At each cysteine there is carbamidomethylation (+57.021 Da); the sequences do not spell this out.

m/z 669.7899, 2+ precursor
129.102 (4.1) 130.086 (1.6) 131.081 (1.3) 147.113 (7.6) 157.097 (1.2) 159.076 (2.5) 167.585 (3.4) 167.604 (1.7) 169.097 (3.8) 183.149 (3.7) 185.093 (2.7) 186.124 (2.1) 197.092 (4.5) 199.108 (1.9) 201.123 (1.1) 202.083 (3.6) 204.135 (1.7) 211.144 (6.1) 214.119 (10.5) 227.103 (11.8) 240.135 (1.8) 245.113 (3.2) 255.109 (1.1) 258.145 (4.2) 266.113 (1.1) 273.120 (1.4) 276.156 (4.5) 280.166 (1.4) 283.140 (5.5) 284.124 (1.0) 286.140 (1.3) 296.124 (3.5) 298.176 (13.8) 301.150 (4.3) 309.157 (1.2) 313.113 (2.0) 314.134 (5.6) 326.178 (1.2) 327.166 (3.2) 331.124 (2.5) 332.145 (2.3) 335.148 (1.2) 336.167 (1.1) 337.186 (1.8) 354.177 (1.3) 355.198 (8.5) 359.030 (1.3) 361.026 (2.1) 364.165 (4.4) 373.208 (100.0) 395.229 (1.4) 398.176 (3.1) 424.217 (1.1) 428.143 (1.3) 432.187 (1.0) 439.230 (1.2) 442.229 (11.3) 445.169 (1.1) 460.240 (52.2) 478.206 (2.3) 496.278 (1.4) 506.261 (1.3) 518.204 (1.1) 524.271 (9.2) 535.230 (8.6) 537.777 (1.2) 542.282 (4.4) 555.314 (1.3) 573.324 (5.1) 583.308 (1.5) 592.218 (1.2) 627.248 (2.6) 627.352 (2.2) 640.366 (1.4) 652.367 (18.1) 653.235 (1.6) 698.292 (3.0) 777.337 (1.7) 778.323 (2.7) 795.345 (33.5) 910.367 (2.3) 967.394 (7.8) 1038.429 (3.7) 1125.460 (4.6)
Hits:
#1 VNSAGDPYGNCGK	0.99
Modifications: only the fixed ones
Mass error: -1.3 ppm
Intensity explained: 28%
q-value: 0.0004
From protein: Disintegrin and metalloproteinase domain-containing protein 12 (ADAM12, O43184)
Protein's organism: Homo sapiens
Precursor neutral mass: 1337.565 Da
Residues the ladder does not order: V1-N2
What each peak is:
795.35,y(7)
214.12,b(2)
535.23,y(5)
967.39,y(9)
147.11,y(1)
283.14,b(3)-18
1125.46,y(11)
197.09,b(2)-17
364.17,y(3)
301.15,b(3)
129.10,y(1)-18
1038.43,y(10)
398.18,y(7)^2+
698.29,y(6)
778.32,y(7)-17
331.12,int(SAGD)
910.37,y(8)
478.21,y(4)
186.12,a(2)
204.14,y(2)
130.09,y(1)-17
273.12,int(NSA)
354.18,b(4)-18
592.22,int(PYGNC)
255.11,int(NSA-18)
518.20,y(5)-17
432.19,int(PYGN)
284.12,b(3)-17

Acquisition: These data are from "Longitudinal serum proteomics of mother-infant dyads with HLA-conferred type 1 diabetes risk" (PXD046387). Taxonomy: Homo sapiens. Conditions of this sample: material: serum; clinical group: HLA-conferred type 1 diabetes risk; time: time of delivery. Digestion protease: trypsin. Fragmentation: HCD; instrument: Q Exactive HF.